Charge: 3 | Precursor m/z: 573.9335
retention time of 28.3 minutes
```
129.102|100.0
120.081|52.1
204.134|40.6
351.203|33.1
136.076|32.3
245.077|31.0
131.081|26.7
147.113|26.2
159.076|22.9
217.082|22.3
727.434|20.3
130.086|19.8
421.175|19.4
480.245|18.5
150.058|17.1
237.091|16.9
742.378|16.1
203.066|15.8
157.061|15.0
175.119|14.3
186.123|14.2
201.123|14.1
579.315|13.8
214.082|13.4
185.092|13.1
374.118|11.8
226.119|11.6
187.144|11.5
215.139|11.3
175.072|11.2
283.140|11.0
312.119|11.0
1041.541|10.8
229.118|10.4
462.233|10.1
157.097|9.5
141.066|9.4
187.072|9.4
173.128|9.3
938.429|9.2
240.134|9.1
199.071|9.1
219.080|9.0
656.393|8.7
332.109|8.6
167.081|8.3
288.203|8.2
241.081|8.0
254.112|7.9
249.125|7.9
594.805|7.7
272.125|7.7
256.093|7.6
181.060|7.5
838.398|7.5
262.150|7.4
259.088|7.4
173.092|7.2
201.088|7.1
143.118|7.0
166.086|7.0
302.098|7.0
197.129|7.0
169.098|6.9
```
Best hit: ASDEEFGNKYVEFGK
Reliability: 99%
Mods: none | Formula: C77H110N18O27 | Monoisotopic mass: 1718.7788 Da | Precursor error: -0.1 ppm | Bond coverage: 9 of 14 | Source protein: Adenosylhomocysteinase (CC77DRAFT_931969, A0A177DSR3) | Location: 378-392
Matched peaks: [(120.08, "immonium F"), (129.10, "y1-H2O+"), (130.09, "y1-NH3+"), (131.08, "a2+"), (136.08, "immonium Y"), (141.07, "b2-H2O+"), (147.11, "y1+"), (159.08, "b2+"), (186.12, "y2-H2O+"), (204.13, "y2+"), (256.09, "b3-H2O+"), (332.11, "SDE internal"), (351.20, "y3+"), (374.12, "DEE internal"), (462.23, "y4-H2O+"), (480.25, "y4+"), (579.32, "y5+"), (594.81, "y10++"), (742.38, "y6+"), (1041.54, "y9+")]

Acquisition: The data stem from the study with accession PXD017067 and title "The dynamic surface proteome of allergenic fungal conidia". The proteins were cleaved with trypsin. Acquired on Q Exactive.